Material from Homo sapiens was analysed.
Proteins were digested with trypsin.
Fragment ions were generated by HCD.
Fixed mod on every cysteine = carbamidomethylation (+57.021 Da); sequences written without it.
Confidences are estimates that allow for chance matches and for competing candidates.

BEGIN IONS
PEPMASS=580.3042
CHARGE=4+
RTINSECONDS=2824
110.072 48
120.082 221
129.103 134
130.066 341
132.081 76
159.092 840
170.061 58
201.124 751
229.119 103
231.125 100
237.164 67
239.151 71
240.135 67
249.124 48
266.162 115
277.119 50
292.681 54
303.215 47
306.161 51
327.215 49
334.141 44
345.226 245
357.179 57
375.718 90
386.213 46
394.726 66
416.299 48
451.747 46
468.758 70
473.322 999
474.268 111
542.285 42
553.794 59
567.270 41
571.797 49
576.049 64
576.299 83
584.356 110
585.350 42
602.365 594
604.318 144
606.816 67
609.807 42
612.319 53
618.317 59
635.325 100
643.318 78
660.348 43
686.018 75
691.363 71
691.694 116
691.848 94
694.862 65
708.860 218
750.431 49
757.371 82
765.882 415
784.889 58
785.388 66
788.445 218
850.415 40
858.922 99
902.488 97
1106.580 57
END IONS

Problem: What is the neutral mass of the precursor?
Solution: Applying (m/z − 1.00728) × 4 yields 2317.188 Da.

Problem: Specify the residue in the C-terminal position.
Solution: The residue is lysine (K).

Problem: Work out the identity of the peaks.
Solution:
110.07 → Imm-H
120.08 → Imm-F
129.10 → y1-H2O
159.09 → Imm-W
201.12 → a2
229.12 → b2
237.16 → y4++
249.12 → int(FE-CO)
266.16 → int(KH)
277.12 → int(FE)
292.68 → y5-H2O++
303.22 → y2
327.22 → int(GLR)
334.14 → int(FEG)
357.18 → b3
375.72 → b6++
386.21 → y6-NH3++
394.73 → y6++
416.30 → y3
451.75 → y7++
468.76 → b7++
473.32 → y4
553.79 → y9++
576.05 → prec-NH3++++
576.30 → prec-NH3++++ isotope
584.36 → y5-H2O
602.37 → y5
604.32 → b5-H2O
606.82 → b9++
609.81 → y10-NH3++
618.32 → y10++
635.33 → b10++
691.85 → y11++
708.86 → b11++
750.43 → b6
757.37 → b12-NH3++
765.88 → b12++
784.89 → y12++
785.39 → y12++ isotope
788.45 → y6
850.42 → b13-NH3++
858.92 → b13++
902.49 → y7
1106.58 → y9

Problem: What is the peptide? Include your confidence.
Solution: DIQKHKWFEGFNWEGLRK (99%)

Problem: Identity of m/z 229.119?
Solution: Ion: b2. m/z: 229.119. Corresponds to the first 2 residues (DI), charge 1+.

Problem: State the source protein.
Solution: cGMP-dependent protein kinase 1 (PRKG1, Q13976), residues 612 to 629.

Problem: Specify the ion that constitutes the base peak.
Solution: Ion y4 is the peak at m/z 473.322: the last 4 residues (GLRK), charge 1+.